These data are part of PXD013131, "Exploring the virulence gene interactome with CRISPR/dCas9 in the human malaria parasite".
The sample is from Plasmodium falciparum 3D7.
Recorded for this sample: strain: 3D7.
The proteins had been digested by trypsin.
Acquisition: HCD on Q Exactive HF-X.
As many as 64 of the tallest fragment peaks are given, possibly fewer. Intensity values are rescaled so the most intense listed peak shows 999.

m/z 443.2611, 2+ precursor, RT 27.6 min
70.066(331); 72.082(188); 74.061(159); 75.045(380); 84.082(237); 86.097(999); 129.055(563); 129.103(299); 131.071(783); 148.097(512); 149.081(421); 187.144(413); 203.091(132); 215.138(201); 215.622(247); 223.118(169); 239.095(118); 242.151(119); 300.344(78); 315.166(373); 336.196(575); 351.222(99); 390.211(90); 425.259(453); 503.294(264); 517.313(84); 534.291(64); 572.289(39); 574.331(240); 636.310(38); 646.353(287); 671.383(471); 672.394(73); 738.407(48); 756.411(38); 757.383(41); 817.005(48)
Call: ITPAIQSR - confident
Molecular formula: C38H68N12O12
Matched intensity: 39%
Cleavages seen: 4 of 7
Neutral mass: 884.508 Da
Residues whose order the peaks leave open: I1-T2, Q6-R8
Explained peaks:
70.066 → Imm-P
74.061 → Imm-T
86.097 → Imm-L/I
187.144 → a2
215.138 → b2
336.196 → y6 2+
390.211 → y3
503.294 → y4
574.331 → y5
671.383 → y6